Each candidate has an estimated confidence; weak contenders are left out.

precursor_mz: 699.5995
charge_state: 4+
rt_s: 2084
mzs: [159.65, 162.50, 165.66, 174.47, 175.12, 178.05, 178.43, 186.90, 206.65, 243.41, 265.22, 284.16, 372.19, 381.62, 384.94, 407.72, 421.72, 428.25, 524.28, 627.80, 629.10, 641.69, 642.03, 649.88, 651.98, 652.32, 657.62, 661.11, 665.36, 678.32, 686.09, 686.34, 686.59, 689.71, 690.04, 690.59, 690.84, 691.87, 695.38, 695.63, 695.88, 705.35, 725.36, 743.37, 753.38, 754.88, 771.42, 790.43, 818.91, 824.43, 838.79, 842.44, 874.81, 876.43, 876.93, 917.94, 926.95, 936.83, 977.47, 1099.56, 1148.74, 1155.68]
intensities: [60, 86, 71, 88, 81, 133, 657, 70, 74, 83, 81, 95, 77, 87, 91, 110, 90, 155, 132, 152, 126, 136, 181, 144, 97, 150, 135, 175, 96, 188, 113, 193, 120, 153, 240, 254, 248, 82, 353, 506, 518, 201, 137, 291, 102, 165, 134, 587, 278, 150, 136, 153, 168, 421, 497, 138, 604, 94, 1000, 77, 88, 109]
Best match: EGKQVGSGVTTDQVQAEAKESGPTTYK
ID confidence: 90%
Modified residues: none | Calculated monoisotopic mass: 2794.3621 Da | Precursor mass error: +2.4 ppm | Share of listed intensity explained: 40% | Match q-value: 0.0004 | Neutral mass: 2794.369 Da
Ion assignments:
* 753.38 = y7
* 705.35 = y13(2+)
* 754.88 = y14(2+)
* 818.91 = y15(2+)
* 876.43 = y16(2+)
* 926.95 = y17(2+)
* 977.47 = y18(2+)
* 651.98 = y18(3+)
* 686.34 = b7
* 743.37 = b8
* 372.19 = b8(2+)
* 842.44 = b9
* 421.72 = b9(2+)
* 917.94 = y17-18(2+)
* 524.28 = b5-18
* 725.36 = b8-18
* 824.43 = b9-18
* 652.32 = y18(3+)+i
* 876.93 = y16(2+)+i

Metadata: The sample comes from Homo sapiens. Experimental condition: material: synovial fluid, immunoprecipitated; clinical group: rheumatoid arthritis. The protein sample was treated with trypsin for digestion. Fragment spectra were generated by HCD and measured on Orbitrap Fusion Lumos.